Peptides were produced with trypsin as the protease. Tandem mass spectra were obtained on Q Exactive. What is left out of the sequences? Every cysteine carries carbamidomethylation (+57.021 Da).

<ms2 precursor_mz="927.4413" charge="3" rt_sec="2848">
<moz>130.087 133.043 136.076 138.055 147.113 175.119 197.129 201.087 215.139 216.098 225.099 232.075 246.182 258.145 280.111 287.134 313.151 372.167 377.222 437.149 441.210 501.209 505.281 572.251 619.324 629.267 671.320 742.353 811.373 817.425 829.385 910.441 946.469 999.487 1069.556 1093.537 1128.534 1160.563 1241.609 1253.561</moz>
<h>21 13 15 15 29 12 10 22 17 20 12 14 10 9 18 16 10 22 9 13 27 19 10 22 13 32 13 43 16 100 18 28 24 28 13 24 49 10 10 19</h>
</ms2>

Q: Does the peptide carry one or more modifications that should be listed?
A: Nope.

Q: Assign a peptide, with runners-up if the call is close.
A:
1. AYHEQLSVAEITNACFEPTNQMVK: very strong

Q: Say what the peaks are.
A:
| m/z | ion |
|---|---|
| 147.113 | y1 +K |
| 246.182 | y2 +V |
| 377.222 | y3 +M |
| 505.281 | y4 +Q |
| 619.324 | y5 +N |
| 817.425 | y7 +PT |
| 946.469 | y8 +E |
| 1093.537 | y9 +F |
| 1253.561 | y10 +C |
| 372.167 | b3 +AYH |
| 501.209 | b4 +E |
| 629.267 | b5 +Q |
| 742.353 | b6 +L |
| 829.385 | b7 +S |
| 999.487 | b9 +VA |
| 1128.534 | b10 +E |
| 1241.609 | b11 +I |
| 130.087 | y1-NH3 |
| 811.373 | b7-H2O |
| 910.441 | b8-H2O |
| 197.129 | IT-H2O internal |
| 201.087 | AE internal |
| 215.139 | IT internal |
| 216.098 | TN internal |
| 232.075 | AC internal |
| 258.145 | SVA internal |
| 287.134 | TNA internal |
| 313.151 | PTN internal |
| 437.149 | CFE internal |
| 441.210 | PTNQ internal |
| 572.251 | PTNQM internal |
| 671.320 | PTNQMV internal |
| 133.043 | C(cam) immonium |
| 136.076 | Y immonium |